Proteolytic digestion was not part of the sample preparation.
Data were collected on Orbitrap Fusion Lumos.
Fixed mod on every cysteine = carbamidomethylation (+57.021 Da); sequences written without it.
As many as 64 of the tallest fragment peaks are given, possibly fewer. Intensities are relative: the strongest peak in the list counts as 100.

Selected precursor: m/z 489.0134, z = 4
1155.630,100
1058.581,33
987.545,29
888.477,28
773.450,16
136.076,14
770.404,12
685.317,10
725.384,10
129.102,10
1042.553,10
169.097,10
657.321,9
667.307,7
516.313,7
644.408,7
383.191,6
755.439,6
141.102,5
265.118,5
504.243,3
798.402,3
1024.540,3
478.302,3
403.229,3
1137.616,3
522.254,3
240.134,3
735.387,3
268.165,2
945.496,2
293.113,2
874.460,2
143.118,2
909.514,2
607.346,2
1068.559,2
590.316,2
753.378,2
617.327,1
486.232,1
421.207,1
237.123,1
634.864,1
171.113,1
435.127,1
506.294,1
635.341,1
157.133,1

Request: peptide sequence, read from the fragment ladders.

The precursor ion at m/z 489.0134 carries charge 4+, so its neutral mass is 1952.024 Da.

Beginning at water plus a proton (19.018), read the y ions from the C-terminus:
y ion 403.229: +384.211 = a gap, not read here
y ion 516.313: +113.084 = L/I
y ion 644.408: +128.095 = K
y ion 773.450: +129.042 = E
y ion 888.477: +115.027 = D
y ion 987.545: +99.068 = V
y ion 1058.581: +71.036 = A
y ion 1155.630: +97.049 = P
The last y ion falls 797.40 short of MH+, which corresponds to a gap, not read here

b ions read from the N-terminal end; the starting point is a proton (1.007):
b2 293.113: +292.106 = maybe E + Y; order not shown
b3 421.207: +128.094 = K
b4 522.254: +101.047 = T
b5 685.317: +163.063 = Y
b6 798.402: +113.085 = L/I

These steps get as far as {292.106}KTYLPAVDEKL{384.211}, leaving the gaps open. Each L may be isoleucine.

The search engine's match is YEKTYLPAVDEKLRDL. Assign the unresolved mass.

Gap 292.106 -> YE (292.106)
Gap 384.211 -> RDL (384.212)
The peptide's calculated mass is 1952.025 Da.

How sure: almost certain, 99%
Peak identities:
y3: 403.23
y4: 516.31
y5: 644.41
y6: 773.45
y7: 888.48
y8: 987.55
y9: 1058.58
y10: 1155.63
y11(2+): 634.86
b2: 293.11
b3: 421.21
b4: 522.25
b5: 685.32
b6: 798.40
y6-18: 755.44
y10-18: 1137.62
b4-18: 504.24
b5-18: 667.31
a2: 265.12
a5: 657.32
a6: 770.40
internal PA-28: 141.10
internal AV-28: 143.12
internal PA: 169.10
internal AV: 171.11
internal PAV: 268.17
internal PAVD: 383.19
internal KTYL: 506.29
imm. Y: 136.08